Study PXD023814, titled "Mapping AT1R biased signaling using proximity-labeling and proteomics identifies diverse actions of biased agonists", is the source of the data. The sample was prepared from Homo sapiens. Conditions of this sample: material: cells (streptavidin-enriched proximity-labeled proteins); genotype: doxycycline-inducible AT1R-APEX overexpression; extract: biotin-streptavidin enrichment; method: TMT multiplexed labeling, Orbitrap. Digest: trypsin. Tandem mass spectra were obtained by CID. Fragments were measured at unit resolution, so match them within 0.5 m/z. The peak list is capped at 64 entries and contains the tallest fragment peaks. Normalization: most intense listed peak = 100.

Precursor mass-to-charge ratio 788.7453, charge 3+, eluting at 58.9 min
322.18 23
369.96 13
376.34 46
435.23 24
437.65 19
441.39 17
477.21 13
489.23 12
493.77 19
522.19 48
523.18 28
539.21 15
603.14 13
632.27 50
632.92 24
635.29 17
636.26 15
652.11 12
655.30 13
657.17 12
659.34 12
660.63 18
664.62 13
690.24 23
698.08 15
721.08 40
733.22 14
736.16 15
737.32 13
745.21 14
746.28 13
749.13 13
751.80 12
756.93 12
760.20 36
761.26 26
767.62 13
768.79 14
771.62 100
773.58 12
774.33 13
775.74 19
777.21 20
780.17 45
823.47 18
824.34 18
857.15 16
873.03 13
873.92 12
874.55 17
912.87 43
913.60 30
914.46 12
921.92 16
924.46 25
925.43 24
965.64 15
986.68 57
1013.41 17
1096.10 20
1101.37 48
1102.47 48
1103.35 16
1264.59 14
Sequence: [TMT6plex]-DEDGNILDPELTSTISLFR
ID confidence: confident
PTMs: a TMT 6/10/11-plex tag on the N-terminus | Formula: C100[13C]4H167N24[15N]O37 | Theoretical neutral mass: 2363.2059 Da | Bonds covered: 10 of 18 | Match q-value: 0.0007 | Protein's organism: Homo sapiens | Measured neutral mass: 2363.214 Da | Order taken from the database: D1-N5, P9-E10, S13-T14, F18-R19
Interpreted peaks:
  771.62 b12 2+
  986.68 b7
  632.27 y11 2+
  1101.37 b8
  522.19 y4
  912.87 b15-H2O 2+
  721.08 b11 2+
  760.20 b5
  924.46 y8
  435.23 y3
  322.18 y2
  690.24 y12 2+
  823.47 y7
  635.29 y5
  921.92 b15 2+
  965.64 b16 2+
  664.62 b10 2+